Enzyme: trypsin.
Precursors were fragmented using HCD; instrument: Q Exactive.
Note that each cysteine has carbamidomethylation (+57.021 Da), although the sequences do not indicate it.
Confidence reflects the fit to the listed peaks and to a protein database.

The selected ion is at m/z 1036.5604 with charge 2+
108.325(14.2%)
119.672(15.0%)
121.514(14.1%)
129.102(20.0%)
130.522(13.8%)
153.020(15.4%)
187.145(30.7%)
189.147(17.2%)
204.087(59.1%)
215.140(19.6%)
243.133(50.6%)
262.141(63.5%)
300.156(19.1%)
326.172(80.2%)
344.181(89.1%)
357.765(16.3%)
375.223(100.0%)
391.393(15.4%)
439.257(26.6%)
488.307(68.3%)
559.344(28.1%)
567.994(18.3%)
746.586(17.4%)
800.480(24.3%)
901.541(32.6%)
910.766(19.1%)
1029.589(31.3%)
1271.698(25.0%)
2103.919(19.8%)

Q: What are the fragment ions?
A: 129.102 y1-H2O; 215.140 a2; 243.133 b2; 262.141 y2; 326.172 b3-H2O; 344.181 b3; 375.223 y3; 439.257 b4-H2O; 488.307 y4; 559.344 y5; 800.480 y7; 901.541 y8; 1029.589 y9; 1271.698 y11

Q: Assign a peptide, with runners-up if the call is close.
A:
#1 IETISQEELQTQLAILDK (confidence 99%)

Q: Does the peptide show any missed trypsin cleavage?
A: No.

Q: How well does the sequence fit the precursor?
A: m/z calculated: 1036.5597. Resulting error: +0.7 ppm.